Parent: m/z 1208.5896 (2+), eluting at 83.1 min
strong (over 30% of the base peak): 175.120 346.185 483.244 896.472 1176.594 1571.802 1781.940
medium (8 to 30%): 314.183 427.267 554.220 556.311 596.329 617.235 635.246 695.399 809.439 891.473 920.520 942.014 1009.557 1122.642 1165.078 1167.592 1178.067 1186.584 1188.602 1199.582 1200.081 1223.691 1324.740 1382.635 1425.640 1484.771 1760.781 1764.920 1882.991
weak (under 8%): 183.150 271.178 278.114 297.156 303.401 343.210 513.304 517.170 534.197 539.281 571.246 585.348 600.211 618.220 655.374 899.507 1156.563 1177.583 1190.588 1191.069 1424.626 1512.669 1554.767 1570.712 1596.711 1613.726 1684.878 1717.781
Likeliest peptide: TGNNM(+15.99)TPLSC(+57.02)TTLISNVLHGNR
Chance of being right: 0.99
Modifications: oxidation on M5 and carbamidomethylation on C10; Formula: C98H166N32O35S2; Error: +0.5 ppm; Share of listed intensity explained: 67%; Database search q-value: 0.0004; Measured neutral mass: 2415.165 Da; Order not shown by the fragments: T1-M5, G20-N21
Fragment annotation: 1781.940 [y16+], 896.472 [y8+], 483.244 [y4+], 1571.802 [y14+], 175.120 [y1+], 346.185 [y3+], 1176.594 [precursor-CH4SO++], 596.329 [y5+], 1200.081 [precursor-NH3++], 1009.557 [y9+], 1484.771 [y13+], 1324.740 [y12+], 891.473 [y16++], 1882.991 [y17+], 1122.642 [y10+], 1199.582 [precursor-H2O++], 1223.691 [y11+], 809.439 [y7+], 1764.920 [y16-NH3+], 635.246 [b6+], 617.235 [b6-H2O+], 695.399 [y6+], 618.220 [b6-NH3+], 1684.878 [y15+], 571.246 [b6-CH4SO+], 534.197 [b5+], 517.170 [b5-NH3+], 1554.767 [y14-NH3+]

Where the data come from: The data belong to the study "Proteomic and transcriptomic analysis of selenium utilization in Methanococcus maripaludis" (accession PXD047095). Species: Methanococcus maripaludis. Cell pellets lysed in urea/thiourea, reduced with DTT, alkylated with iodoacetamide, trypsin digested, ZipTip C18 desalted; nanoLC on Acclaim PepMap C18 with label-free DDA on a Q Exactive HF via NanoMate. Sample conditions: strain: JJ (DSM 2067); genome: CP026606; material: cells; medium: McSe medium. The enzyme used for digestion was trypsin. Fragmentation type: HCD.